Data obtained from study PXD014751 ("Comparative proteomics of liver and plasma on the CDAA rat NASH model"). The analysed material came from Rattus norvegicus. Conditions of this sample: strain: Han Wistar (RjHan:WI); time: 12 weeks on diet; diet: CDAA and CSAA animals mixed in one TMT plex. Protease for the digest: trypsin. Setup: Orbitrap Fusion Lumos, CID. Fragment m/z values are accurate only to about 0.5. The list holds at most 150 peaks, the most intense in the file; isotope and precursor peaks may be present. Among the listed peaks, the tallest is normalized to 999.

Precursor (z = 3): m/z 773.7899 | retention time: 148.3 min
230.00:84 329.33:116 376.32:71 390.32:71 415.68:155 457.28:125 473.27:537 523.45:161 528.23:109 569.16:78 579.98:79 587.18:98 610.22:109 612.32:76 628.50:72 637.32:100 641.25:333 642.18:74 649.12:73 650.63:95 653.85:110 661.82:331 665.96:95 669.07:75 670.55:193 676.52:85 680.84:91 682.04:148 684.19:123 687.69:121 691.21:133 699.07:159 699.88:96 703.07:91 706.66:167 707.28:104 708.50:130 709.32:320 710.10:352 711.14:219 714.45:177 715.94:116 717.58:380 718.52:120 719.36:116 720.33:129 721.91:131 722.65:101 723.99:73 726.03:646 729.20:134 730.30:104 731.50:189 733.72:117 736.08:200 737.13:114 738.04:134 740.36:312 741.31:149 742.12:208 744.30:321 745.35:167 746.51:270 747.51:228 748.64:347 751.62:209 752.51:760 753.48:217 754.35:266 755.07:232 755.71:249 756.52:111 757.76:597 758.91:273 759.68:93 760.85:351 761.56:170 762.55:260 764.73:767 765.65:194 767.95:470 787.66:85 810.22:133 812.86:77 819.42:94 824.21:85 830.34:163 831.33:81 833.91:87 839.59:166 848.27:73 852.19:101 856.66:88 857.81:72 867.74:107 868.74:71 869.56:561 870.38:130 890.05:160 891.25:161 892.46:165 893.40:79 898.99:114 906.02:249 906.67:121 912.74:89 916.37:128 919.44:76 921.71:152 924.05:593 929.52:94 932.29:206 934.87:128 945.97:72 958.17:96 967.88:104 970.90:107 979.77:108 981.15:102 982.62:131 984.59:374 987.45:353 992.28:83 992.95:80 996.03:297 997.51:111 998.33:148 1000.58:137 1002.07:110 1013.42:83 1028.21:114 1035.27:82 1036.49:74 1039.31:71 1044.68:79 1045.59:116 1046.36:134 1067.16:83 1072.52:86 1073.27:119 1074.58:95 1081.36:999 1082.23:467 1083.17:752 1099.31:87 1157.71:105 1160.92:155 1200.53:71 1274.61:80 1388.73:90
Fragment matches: 376.32 is y(1) | 473.27 is y(2) | 1045.59 is y(5) | 661.82 is y(7)++ | 726.03 is y(8)++ | 932.29 is y(12)++ | 996.03 is y(13)++ | 329.33 is b(1) | 457.28 is b(2) | 528.23 is b(3) | 641.25 is b(4) | 754.35 is b(5) | 869.56 is b(6) | 997.51 is b(7) | 1274.61 is b(9) | 924.05 is b(12)++ | 767.95 is prec-H2O+++ | 642.18 is b(4) isotope | 870.38 is b(6) isotope
Possible sequences:
1. (+229.16)-VQALLDQYNSQK(+229.16)PK(+229.16) (confident, 99%)
Calculated monoisotopic mass: 2318.3567 Da; Matched intensity: 19%; Bond coverage: 10 of 13; Species: Rattus norvegicus; Measured neutral mass: 2318.348 Da; Order not fixed by the main ion series: Y8-N9, S10-K12